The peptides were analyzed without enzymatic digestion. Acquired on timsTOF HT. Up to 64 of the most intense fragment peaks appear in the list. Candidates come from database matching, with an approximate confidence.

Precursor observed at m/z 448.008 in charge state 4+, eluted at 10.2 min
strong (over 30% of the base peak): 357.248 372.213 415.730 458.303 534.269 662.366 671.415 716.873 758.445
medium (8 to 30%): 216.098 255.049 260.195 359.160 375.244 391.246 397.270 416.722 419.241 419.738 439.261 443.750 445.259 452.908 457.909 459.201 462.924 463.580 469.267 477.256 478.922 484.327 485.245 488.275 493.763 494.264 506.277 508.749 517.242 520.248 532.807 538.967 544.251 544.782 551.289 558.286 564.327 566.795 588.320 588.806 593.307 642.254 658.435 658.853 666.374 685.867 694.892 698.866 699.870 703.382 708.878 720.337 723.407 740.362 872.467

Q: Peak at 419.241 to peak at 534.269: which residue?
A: Measured gap 115.028 versus residue mass 115.027: a match to aspartate (D).

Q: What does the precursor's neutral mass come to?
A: 1788.003 Da, i.e. (m/z − 1.00728) × 4.

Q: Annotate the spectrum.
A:
y2+ +LK 260.195
y3+ +P 357.248
y4+ +T 458.303
y10++ 564.327
b3+ +RVY 419.241
b4+ +D 534.269
b5+ +K 662.366
b9++ 566.795
b12++ +AKT 716.873
y9-NH3++ 506.277
b4-NH3+ 517.242
b6-H2O++ 372.213
b7-NH3+ 872.467
b8-NH3++ 493.763
b9-NH3++ 558.286
b10-H2O++ 593.307
a3+ 391.246
parent-NH3++++ 443.750
b8-NH3++ M+1 494.264

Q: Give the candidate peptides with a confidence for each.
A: {"RVYDKVQNEAKTPLK": "99%"}

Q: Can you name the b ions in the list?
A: b3, b4, b5, b9 and b12.

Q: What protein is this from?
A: Long-chain-fatty-acid--CoA ligase 5 (Acsl5, Q8JZR0), residues 357 to 371.